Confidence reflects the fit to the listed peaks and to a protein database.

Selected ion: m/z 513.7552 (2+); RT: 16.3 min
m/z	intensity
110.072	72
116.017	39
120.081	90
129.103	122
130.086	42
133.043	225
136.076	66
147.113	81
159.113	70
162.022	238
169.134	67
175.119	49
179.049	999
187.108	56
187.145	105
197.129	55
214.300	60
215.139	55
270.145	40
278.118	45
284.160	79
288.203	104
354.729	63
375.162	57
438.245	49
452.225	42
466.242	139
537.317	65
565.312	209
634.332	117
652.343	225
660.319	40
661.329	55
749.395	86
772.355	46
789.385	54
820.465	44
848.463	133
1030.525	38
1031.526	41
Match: INTHVSPVC[+57.0215] - 98%
Modified residues: carbamidomethylation on C9; Calculated mass: 1025.4964 Da; Error: -0.6 ppm; Matched intensity: 65%; Cleavages seen: 5 of 8; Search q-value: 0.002; Termini: one end was not made by the enzyme
Peak labels:
imm H	110.072
imm C(cam)	133.043
internal VS-CO	159.113
internal PV-CO	169.134
y1	179.049
internal VS	187.108
internal PV	197.129
y2	278.118
internal VSP	284.160
a4	438.245
internal NTHV	452.225
b4	466.242
a5	537.317
b5	565.312
b6-H2O	634.332
b6	652.343
b7	749.395
a8	820.465
b8	848.463

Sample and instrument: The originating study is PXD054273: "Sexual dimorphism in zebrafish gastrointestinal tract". Biological source: Danio rerio. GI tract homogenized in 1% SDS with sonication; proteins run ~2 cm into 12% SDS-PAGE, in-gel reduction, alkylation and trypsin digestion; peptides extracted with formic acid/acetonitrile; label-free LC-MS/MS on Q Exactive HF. The sample: material: gastrointestinal tract. enzyme=trypsin. Instrument: Q Exactive HF; fragmentation: HCD.